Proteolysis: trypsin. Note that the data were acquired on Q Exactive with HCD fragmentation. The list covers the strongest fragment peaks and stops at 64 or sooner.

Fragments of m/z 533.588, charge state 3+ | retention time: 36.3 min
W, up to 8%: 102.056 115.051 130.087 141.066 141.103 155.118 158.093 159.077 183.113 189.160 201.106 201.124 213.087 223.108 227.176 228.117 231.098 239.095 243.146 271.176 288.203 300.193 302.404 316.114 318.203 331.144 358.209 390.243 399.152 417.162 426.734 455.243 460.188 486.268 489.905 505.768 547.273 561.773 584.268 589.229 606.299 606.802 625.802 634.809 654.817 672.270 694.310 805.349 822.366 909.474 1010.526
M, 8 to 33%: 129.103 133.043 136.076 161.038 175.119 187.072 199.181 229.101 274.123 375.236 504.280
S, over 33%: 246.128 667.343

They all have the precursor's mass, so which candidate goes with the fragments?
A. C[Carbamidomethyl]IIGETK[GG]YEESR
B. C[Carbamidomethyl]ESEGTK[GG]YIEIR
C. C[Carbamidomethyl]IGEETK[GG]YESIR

Choose C, C[Carbamidomethyl]IGEETK[GG]YESIR. How many b and y ions match? 2 for A, 2 for B and 14 for C.

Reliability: 0.99
Ion assignments: 102.056: Imm-E, 133.043: a1, 136.076: Imm-Y, 158.093: y1-NH3, 159.077: internal GE-CO, 175.119: y1, 183.113: internal SI-H2O, 187.072: internal GE, 201.124: internal SI, 213.087: internal ET-H2O, 231.098: internal ET, 246.128: a2, 271.176: y2-NH3, 274.123: b2, 288.203: y2, 316.114: internal GEE, 331.144: b3, 358.209: y3-NH3, 375.236: y3, 417.162: internal GEET, 455.243: y6++, 460.188: b4, 486.268: y4-H2O, 504.280: y4, 505.768: y7++, 561.773: y8-NH3++, 589.229: b5, 625.802: y9-H2O++, 634.809: y9++, 667.343: y5, 672.270: b6-H2O, 909.474: y6, 1010.526: y7